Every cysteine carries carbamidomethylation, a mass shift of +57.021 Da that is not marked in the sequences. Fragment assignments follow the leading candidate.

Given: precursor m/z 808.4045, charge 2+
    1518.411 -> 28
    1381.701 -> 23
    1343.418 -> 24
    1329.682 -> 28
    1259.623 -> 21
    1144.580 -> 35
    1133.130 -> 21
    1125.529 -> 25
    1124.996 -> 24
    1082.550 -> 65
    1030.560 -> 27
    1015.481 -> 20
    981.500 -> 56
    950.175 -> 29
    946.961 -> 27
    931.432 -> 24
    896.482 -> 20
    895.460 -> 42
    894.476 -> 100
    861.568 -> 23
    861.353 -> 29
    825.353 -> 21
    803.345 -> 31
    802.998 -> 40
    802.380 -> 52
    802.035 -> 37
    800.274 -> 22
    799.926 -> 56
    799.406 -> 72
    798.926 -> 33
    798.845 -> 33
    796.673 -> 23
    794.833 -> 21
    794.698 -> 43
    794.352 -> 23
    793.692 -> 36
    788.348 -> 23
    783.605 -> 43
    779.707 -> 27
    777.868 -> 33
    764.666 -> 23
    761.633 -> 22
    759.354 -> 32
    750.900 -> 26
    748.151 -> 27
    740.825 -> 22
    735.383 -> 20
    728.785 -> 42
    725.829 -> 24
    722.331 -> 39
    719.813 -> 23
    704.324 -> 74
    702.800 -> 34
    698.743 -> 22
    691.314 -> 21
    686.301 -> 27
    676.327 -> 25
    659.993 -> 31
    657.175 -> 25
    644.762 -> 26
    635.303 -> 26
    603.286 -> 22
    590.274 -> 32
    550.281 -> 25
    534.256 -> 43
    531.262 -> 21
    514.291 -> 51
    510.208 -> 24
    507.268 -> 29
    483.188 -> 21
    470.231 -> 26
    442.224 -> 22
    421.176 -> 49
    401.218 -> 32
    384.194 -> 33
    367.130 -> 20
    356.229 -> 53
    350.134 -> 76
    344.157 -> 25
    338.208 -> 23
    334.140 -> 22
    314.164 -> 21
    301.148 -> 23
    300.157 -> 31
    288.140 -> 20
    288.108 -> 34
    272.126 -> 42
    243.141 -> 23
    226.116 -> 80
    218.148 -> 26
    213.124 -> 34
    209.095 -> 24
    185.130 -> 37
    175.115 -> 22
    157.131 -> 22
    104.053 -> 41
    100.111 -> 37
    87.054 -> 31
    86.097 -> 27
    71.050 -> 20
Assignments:
y(3) +PER	401.22
y(4) +L	514.29
y(8)	894.48
y(9) +S	981.50
y(10) +T	1082.55
y(13) +DAL	1381.70
b(3) +SFD	350.13
b(4) +A	421.18
b(5) +L	534.26
b(6) +T	635.30
b(7) +S	722.33
y(3)-NH3	384.19
b(7)-H2O	704.32
precursor-H2O^2	799.41
internal DAL	300.16
internal FDA	334.14
immonium L/I	86.10
Peptide candidates:
* SFDALTSPPADLPER, probability 0.99
Calculated monoisotopic mass: 1614.7890 Da
Explained intensity: 25%
Taxon: Haloferax mediterranei
Observed mass: 1614.794 Da
Order taken from the database: S1-F2, P8-D11, P13-R15

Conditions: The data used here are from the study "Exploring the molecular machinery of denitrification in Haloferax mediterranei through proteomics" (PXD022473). Source organism: Haloferax mediterranei ATCC 33500. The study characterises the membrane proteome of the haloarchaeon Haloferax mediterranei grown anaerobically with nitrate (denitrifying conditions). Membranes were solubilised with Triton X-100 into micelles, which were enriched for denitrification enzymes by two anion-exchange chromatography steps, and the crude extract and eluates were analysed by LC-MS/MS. Sample details: strain: R-4 (ATCC 33500); material: membrane fraction (detergent micelles); genotype: wild type; treatment: anaerobic with 50 mM nitrate (denitrifying); time: 6 days anaerobic incubation; medium: 20% salt water with 0.5% yeast extract; extract: Triton X-100 solubilised membrane proteins; method: reversed-phase peptide LC, positive ESI QTOF, Auto MS/MS. The protein sample was treated with trypsin for digestion. Fragmented using CID.